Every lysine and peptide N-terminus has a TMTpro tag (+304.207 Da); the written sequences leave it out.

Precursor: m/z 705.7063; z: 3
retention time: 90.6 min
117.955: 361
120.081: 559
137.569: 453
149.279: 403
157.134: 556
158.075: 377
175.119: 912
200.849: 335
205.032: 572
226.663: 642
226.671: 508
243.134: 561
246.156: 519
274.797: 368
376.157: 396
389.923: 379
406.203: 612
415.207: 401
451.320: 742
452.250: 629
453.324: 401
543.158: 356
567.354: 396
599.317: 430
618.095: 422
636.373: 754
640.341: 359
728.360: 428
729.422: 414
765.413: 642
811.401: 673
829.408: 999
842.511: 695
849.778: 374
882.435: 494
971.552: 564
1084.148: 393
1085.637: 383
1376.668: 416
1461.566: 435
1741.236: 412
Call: M[+15.9949]FETMAIEIEQLLAR
How sure: 0.99
Modified residues: oxidation on M1; Molecular formula: C87[13C]7H156N20[15N]2O28S2; Calculated mass: 2114.1076 Da; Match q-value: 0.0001; Neutral mass: 2114.097 Da; Stretches of unproven order: M5-I7, E10-L13
Peaks accounted for: 829.41 b4+ | 175.12 y1+ | 842.51 y7+ | 811.40 b4-H2O+ | 765.41 b4-CH4SO+ | 452.25 b1+ | 971.55 y8+ | 120.08 imm F | 246.16 y2+ | 599.32 b2+ | 728.36 b3+ | 729.42 y6+

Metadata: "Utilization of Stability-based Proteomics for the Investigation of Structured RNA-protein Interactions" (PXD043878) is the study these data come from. The sample under study is from Homo sapiens. Experimental condition: strain: LNCaP; material: nuclear lysate. Peptides were produced with trypsin as the protease. Instrument: Orbitrap Exploris 480, HCD.